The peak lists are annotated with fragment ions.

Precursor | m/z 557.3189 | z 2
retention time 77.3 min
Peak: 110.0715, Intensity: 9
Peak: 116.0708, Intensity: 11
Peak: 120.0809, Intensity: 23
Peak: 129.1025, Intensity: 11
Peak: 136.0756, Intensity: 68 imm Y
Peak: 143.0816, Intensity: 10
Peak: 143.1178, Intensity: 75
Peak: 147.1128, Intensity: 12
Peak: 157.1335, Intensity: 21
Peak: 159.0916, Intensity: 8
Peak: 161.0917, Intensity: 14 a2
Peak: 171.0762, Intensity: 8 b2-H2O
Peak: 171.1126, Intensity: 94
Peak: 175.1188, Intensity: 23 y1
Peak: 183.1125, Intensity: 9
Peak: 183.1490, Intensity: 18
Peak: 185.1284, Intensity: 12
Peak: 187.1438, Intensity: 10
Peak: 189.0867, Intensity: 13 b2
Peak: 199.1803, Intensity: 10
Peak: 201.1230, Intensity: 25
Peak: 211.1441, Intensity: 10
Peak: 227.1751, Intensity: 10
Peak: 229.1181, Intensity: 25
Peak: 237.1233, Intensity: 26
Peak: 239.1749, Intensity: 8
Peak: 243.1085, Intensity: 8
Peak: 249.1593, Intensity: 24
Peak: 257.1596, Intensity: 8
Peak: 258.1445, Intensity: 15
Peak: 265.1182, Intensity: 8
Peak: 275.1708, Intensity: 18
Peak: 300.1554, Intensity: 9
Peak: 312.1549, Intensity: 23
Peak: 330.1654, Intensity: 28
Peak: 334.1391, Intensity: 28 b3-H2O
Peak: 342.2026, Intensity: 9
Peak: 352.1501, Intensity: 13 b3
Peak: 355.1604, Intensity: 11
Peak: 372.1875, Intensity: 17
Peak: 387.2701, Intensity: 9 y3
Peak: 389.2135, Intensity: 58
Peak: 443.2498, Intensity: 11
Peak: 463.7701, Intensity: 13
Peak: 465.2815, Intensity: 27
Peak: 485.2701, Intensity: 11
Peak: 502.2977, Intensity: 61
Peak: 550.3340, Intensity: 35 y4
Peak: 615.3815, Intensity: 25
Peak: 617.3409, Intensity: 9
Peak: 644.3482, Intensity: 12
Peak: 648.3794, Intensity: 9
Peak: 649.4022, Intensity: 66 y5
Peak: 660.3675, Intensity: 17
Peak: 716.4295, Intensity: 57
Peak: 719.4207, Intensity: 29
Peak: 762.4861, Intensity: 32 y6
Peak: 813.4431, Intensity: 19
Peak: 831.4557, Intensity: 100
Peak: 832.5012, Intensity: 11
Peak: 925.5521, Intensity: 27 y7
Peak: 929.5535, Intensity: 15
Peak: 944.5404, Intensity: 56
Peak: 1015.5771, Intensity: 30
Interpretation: STYIVYVIR (99%)
Matched intensity: 22% | Bonds covered: 6 of 8 | Protein's organism: Phaffia rhodozyma

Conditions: organism=Phaffia rhodozyma. Digestion: trypsin. The mass spectrometer used was Q Exactive HF-X, with HCD as the fragmentation method.